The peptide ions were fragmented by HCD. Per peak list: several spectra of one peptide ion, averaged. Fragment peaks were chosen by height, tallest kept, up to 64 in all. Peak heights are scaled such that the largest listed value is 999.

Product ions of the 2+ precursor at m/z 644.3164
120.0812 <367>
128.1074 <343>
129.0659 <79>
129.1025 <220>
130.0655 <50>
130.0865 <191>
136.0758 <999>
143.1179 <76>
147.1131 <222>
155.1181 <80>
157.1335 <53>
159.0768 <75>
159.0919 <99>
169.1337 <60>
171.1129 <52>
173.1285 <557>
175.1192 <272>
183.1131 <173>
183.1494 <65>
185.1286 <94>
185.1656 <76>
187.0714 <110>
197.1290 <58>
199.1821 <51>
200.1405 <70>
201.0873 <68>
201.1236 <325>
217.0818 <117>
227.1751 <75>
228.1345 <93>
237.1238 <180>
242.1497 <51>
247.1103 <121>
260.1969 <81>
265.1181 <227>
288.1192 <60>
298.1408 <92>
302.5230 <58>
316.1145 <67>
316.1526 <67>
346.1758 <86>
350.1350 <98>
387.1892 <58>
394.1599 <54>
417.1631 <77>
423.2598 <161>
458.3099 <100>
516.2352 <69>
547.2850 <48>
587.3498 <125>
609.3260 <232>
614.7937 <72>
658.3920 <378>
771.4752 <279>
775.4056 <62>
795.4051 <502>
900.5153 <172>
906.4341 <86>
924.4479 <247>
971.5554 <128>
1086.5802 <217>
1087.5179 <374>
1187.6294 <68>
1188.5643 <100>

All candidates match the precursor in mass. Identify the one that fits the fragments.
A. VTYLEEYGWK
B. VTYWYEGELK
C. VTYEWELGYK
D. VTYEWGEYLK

Select D (VTYEWGEYLK). Matched b and y fragment ions: 5 for A, 6 for B, 7 for C and 9 for D.

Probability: 99%
Fragment ions: y1-18 at 129.1025, y1-17 at 130.0865, imm. Y at 136.0758, y1 at 147.1131, int GE-28 at 159.0768, imm. W at 159.0919, a2 at 173.1285, b2-18 at 183.1131, int GE at 187.0714, b2 at 201.1236, int TY-28 at 237.1238, int TY-18 at 247.1103, y2 at 260.1969, int TY at 265.1181, b3-18 at 346.1758, int GEY at 350.1350, int TYE at 394.1599, y3 at 423.2598, y5 at 609.3260, y6 at 795.4051, y7-18 at 906.4341, y7 at 924.4479, y8 at 1087.5179, y9 at 1188.5643